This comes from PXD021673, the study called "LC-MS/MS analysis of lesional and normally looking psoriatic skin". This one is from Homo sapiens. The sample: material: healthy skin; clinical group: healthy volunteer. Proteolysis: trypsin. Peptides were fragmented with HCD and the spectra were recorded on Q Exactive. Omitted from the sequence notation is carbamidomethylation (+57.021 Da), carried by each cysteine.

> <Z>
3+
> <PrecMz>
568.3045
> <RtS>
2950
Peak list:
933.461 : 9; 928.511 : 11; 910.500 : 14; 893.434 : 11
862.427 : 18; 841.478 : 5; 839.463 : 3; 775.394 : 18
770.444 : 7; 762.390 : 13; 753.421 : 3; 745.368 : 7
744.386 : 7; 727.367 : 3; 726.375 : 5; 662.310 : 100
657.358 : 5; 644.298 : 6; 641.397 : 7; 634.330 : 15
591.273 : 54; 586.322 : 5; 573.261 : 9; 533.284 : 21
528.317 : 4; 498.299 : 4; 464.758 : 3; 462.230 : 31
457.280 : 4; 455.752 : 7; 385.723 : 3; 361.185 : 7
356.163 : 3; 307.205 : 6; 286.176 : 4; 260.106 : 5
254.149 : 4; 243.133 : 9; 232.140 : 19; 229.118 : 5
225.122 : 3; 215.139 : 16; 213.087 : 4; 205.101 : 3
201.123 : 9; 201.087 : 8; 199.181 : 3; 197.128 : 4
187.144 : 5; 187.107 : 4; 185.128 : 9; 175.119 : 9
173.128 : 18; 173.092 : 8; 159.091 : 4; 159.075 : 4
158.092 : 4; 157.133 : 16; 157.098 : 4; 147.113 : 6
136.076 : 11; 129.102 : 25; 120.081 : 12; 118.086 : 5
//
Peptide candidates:
1. ALKQSLEASLAETEGR - firm
PTMs: none | Calculated monoisotopic mass: 1701.8897 Da | Error: +1.1 ppm | Matched intensity: 67% | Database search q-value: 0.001 | Measured neutral mass: 1701.892 Da | Termini: one end was not made by the enzyme | Stretches of unproven order: A1-L2, K3-S5
Fragment matches: 157.133 a2 | 158.092 y1-17 | 159.075 internal AS | 173.092 internal EA-28 | 173.128 internal SL-28 | 175.119 y1 | 185.128 b2 | 201.087 internal EA | 201.123 internal SL | 215.139 internal LE-28 | 225.122 internal LE-18 | 232.140 y2 | 243.133 internal LE | 361.185 y3 | 385.723 b7^2 | 455.752 b9-18^2 | 462.230 y4 | 464.758 b9^2 | 528.317 b5 | 573.261 y5-18 | 591.273 y5 | 641.397 b6 | 644.298 y6-18 | 662.310 y6 | 770.444 b7 | 775.394 y7 | 841.478 b8 | 862.427 y8 | 910.500 b9-18 | 928.511 b9 | 933.461 y9